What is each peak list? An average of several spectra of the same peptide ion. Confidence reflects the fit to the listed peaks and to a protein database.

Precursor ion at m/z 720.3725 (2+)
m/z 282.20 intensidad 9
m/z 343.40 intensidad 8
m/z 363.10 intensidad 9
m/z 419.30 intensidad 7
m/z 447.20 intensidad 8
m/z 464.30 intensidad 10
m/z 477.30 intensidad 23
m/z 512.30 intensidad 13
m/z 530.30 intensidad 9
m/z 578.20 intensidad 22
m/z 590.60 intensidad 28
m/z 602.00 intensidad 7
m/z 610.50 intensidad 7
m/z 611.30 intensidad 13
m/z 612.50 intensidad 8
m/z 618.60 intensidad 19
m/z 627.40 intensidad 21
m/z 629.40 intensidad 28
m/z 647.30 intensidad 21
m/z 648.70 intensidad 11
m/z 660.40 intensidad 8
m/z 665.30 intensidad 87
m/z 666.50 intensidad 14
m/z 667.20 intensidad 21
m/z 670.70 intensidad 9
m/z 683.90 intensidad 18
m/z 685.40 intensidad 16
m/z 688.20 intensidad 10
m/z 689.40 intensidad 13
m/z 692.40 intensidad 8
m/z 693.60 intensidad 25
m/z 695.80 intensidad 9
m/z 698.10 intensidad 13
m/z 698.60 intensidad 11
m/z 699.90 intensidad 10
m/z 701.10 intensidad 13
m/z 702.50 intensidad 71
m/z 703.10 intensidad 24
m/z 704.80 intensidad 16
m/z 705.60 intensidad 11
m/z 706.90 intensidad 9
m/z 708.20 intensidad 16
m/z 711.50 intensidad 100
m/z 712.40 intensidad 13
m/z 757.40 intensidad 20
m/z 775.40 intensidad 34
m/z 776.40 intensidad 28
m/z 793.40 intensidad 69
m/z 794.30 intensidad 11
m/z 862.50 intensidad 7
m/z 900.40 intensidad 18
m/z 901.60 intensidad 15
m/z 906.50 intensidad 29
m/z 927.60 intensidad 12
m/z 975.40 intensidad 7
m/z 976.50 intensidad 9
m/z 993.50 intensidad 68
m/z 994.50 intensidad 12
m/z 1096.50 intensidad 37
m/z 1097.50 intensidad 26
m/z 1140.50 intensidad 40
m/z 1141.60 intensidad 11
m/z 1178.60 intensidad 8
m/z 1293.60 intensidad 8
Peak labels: 282.20 b3-H2O | 363.10 y3 | 419.30 a4 | 447.20 b4 | 477.30 y4 | 578.20 y5 | 627.40 y11++ | 629.40 b6-H2O | 647.30 b6 or y6-H2O | 665.30 y6 | 711.50 precursor-H2O++ | 757.40 b7-H2O | 775.40 b7 | 793.40 y7 | 794.30 y7 13C | 862.50 b8 | 906.50 y8 | 975.40 y9-H2O | 993.50 y9 | 994.50 y9 13C | 1140.50 y10 | 1141.60 y10 13C | 1178.60 b11 | 1293.60 b12
Possible sequences:
- VSIFSIQSTNTDK (almost certain, 99%)
Formula: C62H102N16O23
Theoretical neutral mass: 1438.7304 Da
Intensity explained: 51%
Cleavages seen: 11 of 12
From protein: Protein transport protein sec31 (sec31, O13637)
Organism: Schizosaccharomyces pombe
Order not fixed by the main ion series: V1-S2

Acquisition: Sample organism: Schizosaccharomyces pombe. Note that fragmentation was by CID. The fragment scans are low resolution (about ±0.5 m/z).